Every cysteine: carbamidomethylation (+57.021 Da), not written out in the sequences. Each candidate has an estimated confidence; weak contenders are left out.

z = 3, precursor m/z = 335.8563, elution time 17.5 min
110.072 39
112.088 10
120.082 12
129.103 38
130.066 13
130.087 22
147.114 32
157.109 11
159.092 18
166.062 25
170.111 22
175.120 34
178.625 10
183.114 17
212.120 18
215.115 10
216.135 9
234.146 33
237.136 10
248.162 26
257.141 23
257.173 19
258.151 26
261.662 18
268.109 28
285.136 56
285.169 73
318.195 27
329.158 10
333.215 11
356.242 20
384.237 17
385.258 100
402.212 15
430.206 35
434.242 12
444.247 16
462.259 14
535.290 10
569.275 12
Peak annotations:
mz,ion
147.114,y1
248.162,y2
434.242,y3
535.290,y4
285.169,b2
384.237,b3
129.103,y1-H2O
130.087,y1-NH3
257.173,a2
356.242,a3
112.088,imm(R-NH3)
159.092,imm(W)
Ranking:
- RQVSTWTK	0.99
Mods: none
Monoisotopic mass: 1004.5403 Da
Precursor mass error: +6.7 ppm
Bonds covered: 6 of 7
Protein: Acyl-CoA dehydrogenase family member 11 (ACAD11, Q709F0)
Protein positions: 178-185
Precursor neutral mass: 1004.547 Da

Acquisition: The sample under study is from Homo sapiens. Conditions of this sample: method: Q Exactive, LC-MS/MS. Digestion of the proteins employed trypsin. Fragmentation technique: HCD.